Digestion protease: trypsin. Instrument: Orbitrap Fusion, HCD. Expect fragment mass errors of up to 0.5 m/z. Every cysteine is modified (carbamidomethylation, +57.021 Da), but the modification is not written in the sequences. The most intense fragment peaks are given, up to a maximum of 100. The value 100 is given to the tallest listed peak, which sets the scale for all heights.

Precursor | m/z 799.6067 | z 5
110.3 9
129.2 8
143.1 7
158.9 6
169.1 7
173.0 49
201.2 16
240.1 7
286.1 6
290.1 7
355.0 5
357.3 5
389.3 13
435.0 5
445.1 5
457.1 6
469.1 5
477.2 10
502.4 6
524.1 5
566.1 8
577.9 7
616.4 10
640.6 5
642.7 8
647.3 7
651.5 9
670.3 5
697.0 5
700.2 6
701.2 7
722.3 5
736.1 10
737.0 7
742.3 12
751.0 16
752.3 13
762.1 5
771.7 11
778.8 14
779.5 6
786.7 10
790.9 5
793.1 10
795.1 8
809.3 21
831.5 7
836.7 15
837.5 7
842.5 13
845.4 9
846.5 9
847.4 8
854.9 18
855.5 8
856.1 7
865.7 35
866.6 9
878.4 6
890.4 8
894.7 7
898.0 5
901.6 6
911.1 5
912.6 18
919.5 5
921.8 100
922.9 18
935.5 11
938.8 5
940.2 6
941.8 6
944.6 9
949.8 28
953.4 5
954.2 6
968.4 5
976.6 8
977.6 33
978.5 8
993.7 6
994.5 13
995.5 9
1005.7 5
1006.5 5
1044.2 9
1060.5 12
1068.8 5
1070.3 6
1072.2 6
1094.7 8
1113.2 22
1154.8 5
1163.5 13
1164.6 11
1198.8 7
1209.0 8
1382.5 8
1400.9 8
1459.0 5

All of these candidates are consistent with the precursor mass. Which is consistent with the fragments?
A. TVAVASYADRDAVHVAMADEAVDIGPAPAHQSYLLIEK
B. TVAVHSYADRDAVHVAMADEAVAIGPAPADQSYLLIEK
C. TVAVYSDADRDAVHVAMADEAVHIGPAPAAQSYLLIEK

The answer is C. Matched fragment ions of the b and y series: 17 for A, 21 for B and 26 for C.

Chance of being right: 0.98
Peak assignments:
| m/z | ion |
|---|---|
| 110.3 | imm(H) |
| 129.2 | y1-H2O+ |
| 173.0 | a2+ |
| 201.2 | b2+ |
| 389.3 | y3+ |
| 502.4 | y4+ |
| 751.0 | b14++ |
| 778.8 | y6+ |
| 854.9 | y16++ |
| 865.7 | y7+ |
| 866.6 | y7+ iso1 |
| 901.6 | b17++ |
| 921.8 | b27+++ |
| 977.6 | b29+++ |
| 993.7 | y8+ |
| 994.5 | b19++ |
| 1044.2 | b31+++ |
| 1094.7 | b21++ |
| 1400.9 | y13+ |
| 1459.0 | y28++ |